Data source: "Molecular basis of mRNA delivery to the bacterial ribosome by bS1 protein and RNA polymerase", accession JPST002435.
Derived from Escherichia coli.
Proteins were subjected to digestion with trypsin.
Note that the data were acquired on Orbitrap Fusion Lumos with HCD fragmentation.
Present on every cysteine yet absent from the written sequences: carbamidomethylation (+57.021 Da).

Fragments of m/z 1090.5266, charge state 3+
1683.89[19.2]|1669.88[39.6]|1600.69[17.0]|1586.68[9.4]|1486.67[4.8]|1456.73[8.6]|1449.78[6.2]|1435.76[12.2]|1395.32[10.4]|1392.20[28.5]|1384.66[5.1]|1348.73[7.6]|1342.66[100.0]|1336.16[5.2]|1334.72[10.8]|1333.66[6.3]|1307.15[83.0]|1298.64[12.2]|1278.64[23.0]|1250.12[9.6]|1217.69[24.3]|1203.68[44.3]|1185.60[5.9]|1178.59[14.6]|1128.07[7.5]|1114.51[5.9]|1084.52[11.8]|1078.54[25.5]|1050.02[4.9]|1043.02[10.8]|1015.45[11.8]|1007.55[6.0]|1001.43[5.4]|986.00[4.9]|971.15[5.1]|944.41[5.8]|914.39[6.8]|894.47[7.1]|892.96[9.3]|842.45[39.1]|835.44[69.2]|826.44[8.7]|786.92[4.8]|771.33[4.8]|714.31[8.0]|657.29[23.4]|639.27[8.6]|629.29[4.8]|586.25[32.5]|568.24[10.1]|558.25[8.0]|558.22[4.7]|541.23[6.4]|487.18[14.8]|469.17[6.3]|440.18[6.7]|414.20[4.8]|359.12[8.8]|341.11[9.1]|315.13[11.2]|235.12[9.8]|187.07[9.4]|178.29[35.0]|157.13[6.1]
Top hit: GDGEQVAGGE[Methyl]TVANWDPHTMPVITEVSGFVR 90%
Mass error: +3.7 ppm
Cleavages seen: 19 of 30
Species: Escherichia coli
Interpreted peaks:
m/z 894.47: y8
m/z 1007.55: y9 +I
m/z 1203.68: y11 +PV
m/z 1334.72: y12 +M
m/z 1435.76: y13 +T
m/z 786.92: y14^2 +H
m/z 1669.88: y15 +P
m/z 835.44: y15^2
m/z 892.96: y16^2 +D
m/z 986.00: y17^2 +W
m/z 1043.02: y18^2 +N
m/z 1078.54: y19^2 +A
m/z 1128.07: y20^2 +V
m/z 1178.59: y21^2 +T
m/z 1250.12: y22^2 +E[Methyl]
m/z 1278.64: y23^2 +G
m/z 1307.15: y24^2 +G
m/z 1342.66: y25^2 +A
m/z 1392.20: y26^2 +V
m/z 359.12: b4
m/z 487.18: b5 +Q
m/z 586.25: b6 +V
m/z 657.29: b7 +A
m/z 714.31: b8 +G
m/z 771.33: b9 +G
m/z 914.39: b10 +E[Methyl]
m/z 1114.51: b12 +TV
m/z 1600.69: b16
m/z 826.44: y15-18^2
m/z 1298.64: y24-17^2
m/z 1333.66: y25-18^2
m/z 341.11: b4-18
m/z 469.17: b5-18
m/z 568.24: b6-18
m/z 639.27: b7-18
m/z 558.25: a6
m/z 629.29: a7
m/z 1084.52: p-18^3
m/z 187.07: int(GE)
m/z 235.12: int(PH)
m/z 315.13: int(GEQ)
m/z 414.20: int(GEQV)